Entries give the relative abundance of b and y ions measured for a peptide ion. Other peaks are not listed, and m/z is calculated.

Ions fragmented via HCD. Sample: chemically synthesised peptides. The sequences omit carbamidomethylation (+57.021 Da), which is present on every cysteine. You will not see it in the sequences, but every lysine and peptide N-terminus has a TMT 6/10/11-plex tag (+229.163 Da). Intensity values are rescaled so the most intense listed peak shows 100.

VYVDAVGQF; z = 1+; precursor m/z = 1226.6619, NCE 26
[329.239, 11] [b1]
[492.302, 17] [b2]
[591.370, 26] [b3]
[706.397, 72] [b4]
[777.434, 62] [b5]
[876.503, 100] [b6]
[898.430, 4] [y8]
[933.524, 27] [b7]
[1061.583, 48] [b8]

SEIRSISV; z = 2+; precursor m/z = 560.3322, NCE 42
[118.086, 14] [y1]
[205.118, 53] [y2]
[317.202, 26] [b1]
[318.202, 3] [y3]
[358.219, 61] [b4²⁺]
[401.735, 29] [b5²⁺]
[402.235, 9] [y7²⁺]
[446.245, 100] [b2]
[458.277, 15] [b6²⁺]
[501.793, 33] [b7²⁺]
[559.329, 50] [b3]
[561.336, 9] [y5]
[674.420, 52] [y6]
[715.430, 2] [b4]
[802.462, 3] [b5]
[803.462, 8] [y7]

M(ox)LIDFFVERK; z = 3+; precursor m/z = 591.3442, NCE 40
[266.692, 21] [y2²⁺]
[331.213, 3] [y3²⁺]
[376.276, 37] [y1]
[377.206, 6] [b1]
[380.748, 3] [y4²⁺]
[454.282, 4] [y5²⁺]
[490.290, 6] [b2]
[527.816, 100] [y6²⁺]
[532.377, 4] [y2]
[585.329, 8] [y7²⁺]
[603.374, 3] [b3]
[641.871, 10] [y8²⁺]
[661.419, 3] [y3]
[698.414, 16] [y9²⁺]
[718.401, 13] [b4]
[760.488, 4] [y4]
[865.469, 6] [b5]
[907.556, 4] [y5]
[1012.538, 4] [b6]
[1054.625, 7] [y6]
[1169.652, 9] [y7]
[1282.736, 4] [y8]

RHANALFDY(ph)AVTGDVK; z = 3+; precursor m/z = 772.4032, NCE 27
[262.169, 1] [b2²⁺]
[297.687, 3] [b3²⁺]
[354.709, 4] [b4²⁺]
[374.724, 3] [y5²⁺]
[376.276, 27] [y1]
[386.271, 4] [b1]
[390.227, 8] [b5²⁺]
[446.769, 17] [b6²⁺]
[475.344, 23] [y2]
[520.304, 17] [b7²⁺]
[577.817, 59] [b8²⁺]
[590.371, 11] [y3]
[594.367, 2] [b3]
[638.805, 1] [y9²⁺]
[647.393, 40] [y4]
[699.332, 23] [b9²⁺]
[734.850, 73] [b10²⁺]
[748.440, 74] [y5]
[784.385, 100] [b11²⁺]
[804.400, 2] [y12²⁺]
[834.908, 19] [b12²⁺]
[847.509, 17] [y6]
[863.419, 8] [b13²⁺]
[892.531, 3] [b6]
[918.546, 8] [y7]
[920.933, 19] [b14²⁺]
[965.469, 3] [y15²⁺]
[970.467, 6] [b15²⁺]
[1161.575, 12] [y8]
[1276.602, 4] [y9]
[1423.671, 4] [y10]

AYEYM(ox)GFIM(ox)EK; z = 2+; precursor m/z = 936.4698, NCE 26
[301.207, 69] [b1]
[376.276, 75] [y1]
[464.271, 52] [b2]
[505.318, 34] [y2]
[593.313, 100] [b3]
[640.317, 4] [y8²⁺]
[652.354, 40] [y3]
[756.377, 53] [b4]
[765.438, 21] [y4]
[786.370, 6] [y10²⁺]
[903.412, 40] [b5]
[912.506, 8] [y5]
[960.433, 12] [b6]
[969.528, 43] [y6]
[1107.502, 24] [b7]
[1116.563, 20] [y7]
[1220.586, 30] [b8]
[1279.626, 27] [y8]
[1367.621, 7] [b9]
[1408.669, 15] [y9]
[1496.664, 19] [b10]
[1571.732, 17] [y10]

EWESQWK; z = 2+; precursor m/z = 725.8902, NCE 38
[359.213, 100] [b1]
[376.276, 68] [y1]
[545.292, 27] [b2]
[562.355, 47] [y2]
[674.335, 42] [b3]
[690.414, 13] [y3]
[761.367, 20] [b4]
[777.446, 35] [y4]
[889.425, 28] [b5]
[906.488, 13] [y5]
[1075.505, 8] [b6]
[1092.568, 17] [y6]

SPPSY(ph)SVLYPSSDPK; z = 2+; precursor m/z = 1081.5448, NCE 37
[317.202, 21] [b1]
[376.276, 8] [y1]
[414.255, 1] [b2]
[473.328, 100] [y2]
[588.355, 2] [y3]
[598.340, 2] [b4]
[675.387, 1] [y4]
[859.472, 15] [y6]
[923.447, 3] [y14²⁺]
[928.401, 2] [b6]
[1022.536, 4] [y7]
[1027.470, 4] [b7]
[1135.620, 2] [y8]
[1140.554, 4] [b8]
[1303.617, 3] [b9]
[1689.761, 2] [b13]

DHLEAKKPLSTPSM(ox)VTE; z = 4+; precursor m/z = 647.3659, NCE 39
[148.060, 77] [y1]
[249.108, 93] [y2]
[345.197, 65] [b1]
[482.256, 34] [b2]
[503.983, 48] [b7³⁺]
[574.029, 33] [b9³⁺]
[576.843, 12] [b6²⁺]
[595.340, 12] [b3]
[603.040, 61] [b10³⁺]
[636.722, 100] [b11³⁺]
[698.084, 80] [b13³⁺]
[724.383, 18] [b4]
[747.096, 16] [b14³⁺]
[755.471, 18] [b7²⁺]
[795.420, 8] [b5]
[904.056, 10] [b10²⁺]
[954.580, 10] [b11²⁺]
[1046.622, 8] [b13²⁺]

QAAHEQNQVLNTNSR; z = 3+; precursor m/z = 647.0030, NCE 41
[175.119, 9] [y1]
[262.151, 4] [y2]
[319.185, 40] [b4²⁺]
[358.229, 16] [b1]
[376.194, 4] [y3]
[383.706, 29] [b5²⁺]
[429.266, 38] [b2]
[447.735, 19] [b6²⁺]
[477.242, 8] [y4]
[500.303, 100] [b3]
[504.757, 22] [b7²⁺]
[568.786, 11] [b8²⁺]
[587.302, 3] [y10²⁺]
[591.284, 19] [y5]
[618.320, 2] [b9²⁺]
[637.362, 22] [b4]
[704.369, 37] [y6]
[766.405, 12] [b5]
[803.437, 20] [y7]
[894.463, 2] [b6]
[931.496, 8] [y8]
[1008.506, 1] [b7]
[1045.538, 10] [y9]
[1173.597, 4] [y10]
[1302.640, 2] [y11]

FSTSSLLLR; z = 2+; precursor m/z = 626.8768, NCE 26
[175.119, 100] [y1]
[288.203, 6] [y2]
[377.239, 28] [b1]
[464.271, 12] [b2]
[565.318, 10] [b3]
[601.403, 3] [y5]
[652.350, 4] [b4]
[688.435, 11] [y6]
[739.382, 17] [b5]
[789.483, 16] [y7]
[852.466, 51] [b6]
[876.515, 42] [y8]
[965.551, 72] [b7]
[1078.635, 64] [b8]

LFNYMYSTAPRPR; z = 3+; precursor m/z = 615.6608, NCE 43
[175.119, 13] [y1]
[263.166, 6] [y4²⁺]
[272.172, 18] [y2]
[298.685, 4] [y5²⁺]
[343.254, 32] [b1]
[349.209, 2] [y6²⁺]
[392.725, 3] [y7²⁺]
[474.257, 4] [y8²⁺]
[490.323, 33] [b2]
[525.326, 11] [y4]
[539.777, 1] [y9²⁺]
[596.363, 4] [y5]
[604.366, 100] [b3]
[621.308, 2] [y10²⁺]
[678.330, 2] [y11²⁺]
[697.410, 7] [y6]
[751.864, 3] [y12²⁺]
[767.429, 58] [b4]
[784.442, 10] [y7]
[898.469, 15] [b5]
[947.506, 6] [y8]
[1061.533, 6] [b6]
[1078.546, 3] [y9]

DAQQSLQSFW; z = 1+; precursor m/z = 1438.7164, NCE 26
[345.197, 8] [b1]
[416.234, 6] [b2]
[544.293, 17] [b3]
[672.351, 33] [b4]
[759.383, 34] [b5]
[872.468, 55] [b6]
[895.431, 2] [y7]
[1000.526, 100] [b7]
[1023.489, 2] [y8]
[1087.558, 70] [b8]
[1094.526, 3] [y9]
[1234.627, 78] [b9]